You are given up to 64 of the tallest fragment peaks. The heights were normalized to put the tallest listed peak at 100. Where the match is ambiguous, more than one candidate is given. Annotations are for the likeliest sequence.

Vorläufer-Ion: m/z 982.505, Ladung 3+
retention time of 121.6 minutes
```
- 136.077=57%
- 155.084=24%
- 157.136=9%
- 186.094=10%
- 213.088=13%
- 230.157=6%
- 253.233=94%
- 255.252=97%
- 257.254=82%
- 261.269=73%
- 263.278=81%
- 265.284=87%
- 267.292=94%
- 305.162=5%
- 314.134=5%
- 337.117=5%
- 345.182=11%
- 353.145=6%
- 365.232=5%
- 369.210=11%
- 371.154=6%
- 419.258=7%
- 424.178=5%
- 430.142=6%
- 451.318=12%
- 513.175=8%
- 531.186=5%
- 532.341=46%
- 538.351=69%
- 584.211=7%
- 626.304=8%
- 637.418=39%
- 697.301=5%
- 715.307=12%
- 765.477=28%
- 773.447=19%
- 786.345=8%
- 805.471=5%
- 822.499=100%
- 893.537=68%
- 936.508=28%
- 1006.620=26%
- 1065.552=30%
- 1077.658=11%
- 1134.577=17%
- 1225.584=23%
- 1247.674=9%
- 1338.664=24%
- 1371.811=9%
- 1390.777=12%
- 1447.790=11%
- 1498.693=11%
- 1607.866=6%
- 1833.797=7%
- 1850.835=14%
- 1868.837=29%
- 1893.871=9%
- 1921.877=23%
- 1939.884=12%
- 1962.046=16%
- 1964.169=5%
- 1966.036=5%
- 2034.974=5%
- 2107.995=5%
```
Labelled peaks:
822.499: y5
538.351: y2
893.537: y6
136.077: Y immonium
532.341: b2
637.418: y3
1065.552: b7
1868.837: b14
765.477: y4
936.508: b6
1006.620: y7
1338.664: b9
1921.877: b15-H2O
1225.584: b8
773.447: b5
1850.835: b14-H2O
213.088: int. PD
451.318: y1
1939.884: b15
1390.777: y11
1498.693: b10
1077.658: y8
419.258: b1
371.154: int. GPDT
314.134: int. PDT
2034.974: b16-H2O
805.471: y5-NH3
Sequence: (tmtpro)-NLPGSYEC(cam)IC(cam)GPDTALAGQVSK(tmtpro) (secure)
Calculated monoisotopic mass: 2944.4920 Da | Matched intensity: 46% | Bonds covered: 17 of 21 | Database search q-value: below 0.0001 | Residues whose order the peaks leave open: P3-S5, P12-T14

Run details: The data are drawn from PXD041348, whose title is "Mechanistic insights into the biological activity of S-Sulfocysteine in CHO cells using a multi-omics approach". The sample was taken from Cricetulus griseus. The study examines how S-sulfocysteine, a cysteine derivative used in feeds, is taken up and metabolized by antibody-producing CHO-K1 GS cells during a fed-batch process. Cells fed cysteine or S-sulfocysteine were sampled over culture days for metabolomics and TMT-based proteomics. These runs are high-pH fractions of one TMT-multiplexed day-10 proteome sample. Protein cleavage by trypsin. These spectra were measured on timsTOF Pro.